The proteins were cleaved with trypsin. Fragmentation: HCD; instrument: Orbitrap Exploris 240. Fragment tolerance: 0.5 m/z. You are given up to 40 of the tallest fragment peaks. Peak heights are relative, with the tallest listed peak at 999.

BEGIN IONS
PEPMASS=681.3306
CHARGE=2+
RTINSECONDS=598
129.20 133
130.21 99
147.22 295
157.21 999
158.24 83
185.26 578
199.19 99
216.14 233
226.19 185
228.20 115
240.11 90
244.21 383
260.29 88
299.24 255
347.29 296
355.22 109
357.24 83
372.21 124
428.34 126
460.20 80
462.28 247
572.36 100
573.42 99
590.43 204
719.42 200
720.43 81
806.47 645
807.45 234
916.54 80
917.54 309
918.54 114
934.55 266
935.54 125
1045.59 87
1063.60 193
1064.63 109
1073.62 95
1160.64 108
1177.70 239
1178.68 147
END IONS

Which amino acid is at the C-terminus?
K = lysine.

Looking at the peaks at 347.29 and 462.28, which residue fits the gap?
The spacing comes out at 114.99. That corresponds to aspartate (D), residue mass 115.03.

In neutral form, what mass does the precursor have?
1360.647 Da, i.e. (m/z − 1.00728) × 2.

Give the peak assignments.
- 147.22: y1 +K
- 260.29: y2 +I
- 347.29: y3 +S
- 462.28: y4 +D
- 590.43: y5 +Q
- 719.42: y6 +E
- 806.47: y7 +S
- 934.55: y8 +Q
- 1063.60: y9 +E
- 1177.70: y10 +N
- 185.26: b2 +AL
- 299.24: b3 +N
- 428.34: b4 +E
- 129.20: y1-H2O
- 572.36: y5-H2O
- 916.54: y8-H2O
- 917.54: y8-NH3
- 1045.59: y9-H2O
- 1160.64: y10-NH3
- 157.21: a2
- 720.43: y6 M+1
- 807.45: y7 M+1
- 918.54: y8-NH3 M+1
- 935.54: y8 M+1
- 1064.63: y9 M+1
- 1178.68: y10 M+1

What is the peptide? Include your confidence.
ALNEQSEQDSIK
Match confidence: almost certain, 99%

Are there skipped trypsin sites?
No, none.